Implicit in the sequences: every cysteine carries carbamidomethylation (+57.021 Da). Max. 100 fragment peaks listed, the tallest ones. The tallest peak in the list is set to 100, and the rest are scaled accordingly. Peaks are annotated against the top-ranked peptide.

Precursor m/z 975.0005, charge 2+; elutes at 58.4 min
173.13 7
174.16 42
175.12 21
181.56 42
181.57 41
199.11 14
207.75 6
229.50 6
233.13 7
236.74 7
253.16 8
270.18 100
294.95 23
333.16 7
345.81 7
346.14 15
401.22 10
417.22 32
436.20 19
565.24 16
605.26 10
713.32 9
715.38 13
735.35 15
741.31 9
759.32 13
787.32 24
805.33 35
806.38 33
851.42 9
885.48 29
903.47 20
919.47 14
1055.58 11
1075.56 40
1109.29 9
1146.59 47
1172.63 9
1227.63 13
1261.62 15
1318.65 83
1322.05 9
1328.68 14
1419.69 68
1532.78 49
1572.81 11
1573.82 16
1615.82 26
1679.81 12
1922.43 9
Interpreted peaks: 175.12 = y1+; 436.20 = y3+; 565.24 = y4+; 735.35 = y5+; 806.38 = y6+; 919.47 = y7+; 1075.56 = y9+; 1146.59 = y10+; 1261.62 = y11+; 1318.65 = y12+; 1419.69 = y13+; 1532.78 = y14+; 1679.81 = y15+; 270.18 = b2+; 417.22 = b3+; 1615.82 = y15-CH4SO+; 253.16 = b2-NH3+
Suggested sequence: VK(ac)M(ox)LTGDAVGIAK(ac)ETCR
Reliability: very likely, 90%
Modified residues: acetylation on K2, oxidation on M3 and acetylation on K13; Formula: C81H141N23O28S2; Calculated mass: 1947.9758 Da; Precursor error: +5.5 ppm; Intensity explained: 54%; Cleavages seen: 13 of 16; Source protein: Plasma membrane ATPase 1 (PMA1, P05030); Residues whose order the peaks leave open: V1-K2, V9-G10, T15-C16

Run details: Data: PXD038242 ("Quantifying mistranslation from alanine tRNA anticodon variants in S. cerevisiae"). organism=Saccharomyces cerevisiae. Experimental condition: material: cells; medium: medium lacking leucine and uracil. Protease for the digest: trypsin. MS/MS on Orbitrap Eclipse, fragmentation by HCD.